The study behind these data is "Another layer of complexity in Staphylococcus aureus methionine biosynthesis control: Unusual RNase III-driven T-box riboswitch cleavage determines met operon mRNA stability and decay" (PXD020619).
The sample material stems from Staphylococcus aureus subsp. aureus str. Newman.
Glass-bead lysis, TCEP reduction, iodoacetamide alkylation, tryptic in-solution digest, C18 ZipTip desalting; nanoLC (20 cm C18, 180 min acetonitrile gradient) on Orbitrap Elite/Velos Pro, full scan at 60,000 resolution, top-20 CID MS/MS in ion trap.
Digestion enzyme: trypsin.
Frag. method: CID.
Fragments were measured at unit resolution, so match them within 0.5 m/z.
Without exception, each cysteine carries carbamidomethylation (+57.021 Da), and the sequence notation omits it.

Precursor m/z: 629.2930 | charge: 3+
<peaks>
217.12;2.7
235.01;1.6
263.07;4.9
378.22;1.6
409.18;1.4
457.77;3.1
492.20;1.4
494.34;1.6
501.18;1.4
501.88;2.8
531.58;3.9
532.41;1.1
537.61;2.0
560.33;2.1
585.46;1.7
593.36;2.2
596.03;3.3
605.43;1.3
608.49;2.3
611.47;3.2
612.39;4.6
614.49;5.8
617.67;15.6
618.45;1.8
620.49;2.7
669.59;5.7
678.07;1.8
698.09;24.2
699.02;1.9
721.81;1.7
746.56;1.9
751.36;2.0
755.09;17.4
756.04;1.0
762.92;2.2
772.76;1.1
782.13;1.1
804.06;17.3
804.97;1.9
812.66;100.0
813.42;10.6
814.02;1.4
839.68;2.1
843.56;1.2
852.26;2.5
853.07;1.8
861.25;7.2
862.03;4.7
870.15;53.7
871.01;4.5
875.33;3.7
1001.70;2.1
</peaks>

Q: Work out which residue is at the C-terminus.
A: Lysine, i.e. K.

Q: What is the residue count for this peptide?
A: Number of residues: 15.

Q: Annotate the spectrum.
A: y6 751.36 | y7++ +Y 457.77 | y8++ +F 531.58 | y9++ +E 596.03 | y10++ +F 669.59 | y11++ +G 698.09 | y12++ +N 755.09 | y13++ +D 812.66 | y14++ +D 870.15 | b2 +FD 263.07

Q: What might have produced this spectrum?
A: FDDNGFEFYKESLFK
How sure: very high, 99%

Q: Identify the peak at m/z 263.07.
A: m/z 263.07 represents b2, namely the first 2 residues (FD), charge 1+.

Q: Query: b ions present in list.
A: b2.